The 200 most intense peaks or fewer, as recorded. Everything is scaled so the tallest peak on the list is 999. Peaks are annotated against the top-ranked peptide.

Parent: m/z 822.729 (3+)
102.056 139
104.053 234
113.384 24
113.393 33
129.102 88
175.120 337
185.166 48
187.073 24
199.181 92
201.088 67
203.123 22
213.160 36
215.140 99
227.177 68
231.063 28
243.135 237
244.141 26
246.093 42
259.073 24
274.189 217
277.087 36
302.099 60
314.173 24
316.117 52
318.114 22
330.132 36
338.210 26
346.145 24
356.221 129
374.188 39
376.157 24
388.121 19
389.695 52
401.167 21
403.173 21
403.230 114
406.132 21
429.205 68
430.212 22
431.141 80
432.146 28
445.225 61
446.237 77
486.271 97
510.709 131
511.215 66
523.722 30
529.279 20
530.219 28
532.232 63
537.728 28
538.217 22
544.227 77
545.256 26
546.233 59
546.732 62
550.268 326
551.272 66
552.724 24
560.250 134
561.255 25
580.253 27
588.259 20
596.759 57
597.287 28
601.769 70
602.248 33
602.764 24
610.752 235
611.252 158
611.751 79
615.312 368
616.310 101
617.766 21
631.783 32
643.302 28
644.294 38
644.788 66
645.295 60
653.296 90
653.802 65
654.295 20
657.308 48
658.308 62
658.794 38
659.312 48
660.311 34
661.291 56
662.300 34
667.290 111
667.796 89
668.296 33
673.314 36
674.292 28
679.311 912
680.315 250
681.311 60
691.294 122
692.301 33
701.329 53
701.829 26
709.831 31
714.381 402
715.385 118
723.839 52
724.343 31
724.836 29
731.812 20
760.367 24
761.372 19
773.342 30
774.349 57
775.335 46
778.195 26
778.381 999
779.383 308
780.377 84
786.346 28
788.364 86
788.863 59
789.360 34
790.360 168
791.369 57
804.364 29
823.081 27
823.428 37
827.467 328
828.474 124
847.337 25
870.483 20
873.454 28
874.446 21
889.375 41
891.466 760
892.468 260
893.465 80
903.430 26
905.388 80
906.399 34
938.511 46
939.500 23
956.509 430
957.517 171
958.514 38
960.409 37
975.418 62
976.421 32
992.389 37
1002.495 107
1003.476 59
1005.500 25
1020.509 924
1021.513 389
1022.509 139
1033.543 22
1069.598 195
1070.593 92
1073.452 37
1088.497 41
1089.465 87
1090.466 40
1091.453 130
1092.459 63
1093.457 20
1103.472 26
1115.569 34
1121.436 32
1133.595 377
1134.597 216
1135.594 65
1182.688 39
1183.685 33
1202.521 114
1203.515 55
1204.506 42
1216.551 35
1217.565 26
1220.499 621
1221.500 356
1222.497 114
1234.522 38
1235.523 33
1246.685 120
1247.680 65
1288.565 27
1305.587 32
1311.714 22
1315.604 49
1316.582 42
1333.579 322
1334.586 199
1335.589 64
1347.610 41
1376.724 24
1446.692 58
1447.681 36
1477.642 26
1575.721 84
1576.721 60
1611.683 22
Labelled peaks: immonium E (102.056), immonium M (104.053), y1 (175.120), internal LV-CO (185.166), internal AD (187.073), internal LL-CO (199.181), internal AE (201.088), internal LV (213.160), internal EL-CO (215.140), internal LL (227.177), internal DD (231.063), internal EL (243.135), internal EL M+1 (244.141), b2 (246.093), y2 (274.189), internal EM[+15.9949] (277.087), internal DDA (302.099), internal AEL (314.173), internal DAE (316.117), internal ADM (318.114), internal VDD (330.132), internal ELL-H2O (338.210), internal DMV (346.145), internal ELL (356.221), b3 (374.188), internal VEM[+15.9949] (376.157), internal EM[+15.9949]E-H2O (388.121), y6++ (389.695), internal VDDA (401.167), y3 (403.230), internal EM[+15.9949]E (406.132), internal DDAE (431.141), internal DDAE M+1 (432.146), b4 (445.225), y7++ (446.237), y4-CH4SO (486.271), b9++ (510.709), b9++ M+1 (511.215), b10++ (546.233), b10++ M+1 (546.732), y4 (550.268), y4 M+1 (551.272), b5 (560.250), b5 M+1 (561.255), b11-NH3++ (602.248), b11++ (610.752), b11++ M+1 (611.252), b11++ M+2 (611.751), y5-CH4SO (615.312), y5-CH4SO M+1 (616.310), b12++ (667.290), b12++ M+1 (667.796), b12++ M+2 (668.296), y5 (679.311), y5 M+1 (680.315), b6 (691.294), b6 M+1 (692.301), y6-CH4SO (714.381), y6-CH4SO M+1 (715.385), b13++ (723.839), b13++ M+1 (724.343), y6-H2O (760.367), y6-H2O M+1 (761.372), b7-NH3 (773.342), y6 (778.381), y6 M+1 (779.383), b14++ (788.364), b14++ M+1 (788.863), b14++ M+2 (789.360), b7 (790.360), b7 M+1 (791.369), y7-CH4SO (827.467), y7-CH4SO M+1 (828.474), y7-H2O (873.454), y7-NH3 (874.446), y7 (891.466), y7 M+1 (892.468), y7 M+2 (893.465), b8 (905.388), b8 M+1 (906.399), y8-CH4SO (956.509), y8-CH4SO M+1 (957.517), y8-CH4SO M+2 (958.514), y8-H2O (1002.495), y8-NH3 (1003.476), y8 (1020.509), y8 M+1 (1021.513), y8 M+2 (1022.509), y9-CH4SO (1069.598), y9-CH4SO M+1 (1070.593), b10-H2O (1073.452), b19-NH3++ (1088.497), b10 (1091.453), b10 M+1 (1092.459), b10 M+2 (1093.457), y9-H2O (1115.569), y9 (1133.595), y9 M+1 (1134.597), y9 M+2 (1135.594), b11 (1220.499), b11 M+1 (1221.500), b11 M+2 (1222.497), y10 (1246.685), y10 M+1 (1247.680), a12 (1305.587), y11-CH4SO (1311.714), b12 (1333.579), b12 M+1 (1334.586), b12 M+2 (1335.589), b14 (1575.721), b14 M+1 (1576.721)
Proposed sequence: MNKADMVDDAELLELVEM[+15.9949]EVR
Confidence in the match: secure
Alternative assignments: none found
Matched intensity: 82% | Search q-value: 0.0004 | Peptide ends: one end was not made by the enzyme

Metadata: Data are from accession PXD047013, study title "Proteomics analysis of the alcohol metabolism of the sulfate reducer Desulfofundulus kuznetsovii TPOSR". Sample species: Desulfofundulus sp. TPOSR. Sample conditions: strain: TPOSR (DSM 110707); genome: GCF_011393055.1; material: cells; time: mid-exponential phase. Proteins were cut into peptides with trypsin. Spectra were acquired by HCD fragmentation; the instrument was Orbitrap Exploris 480.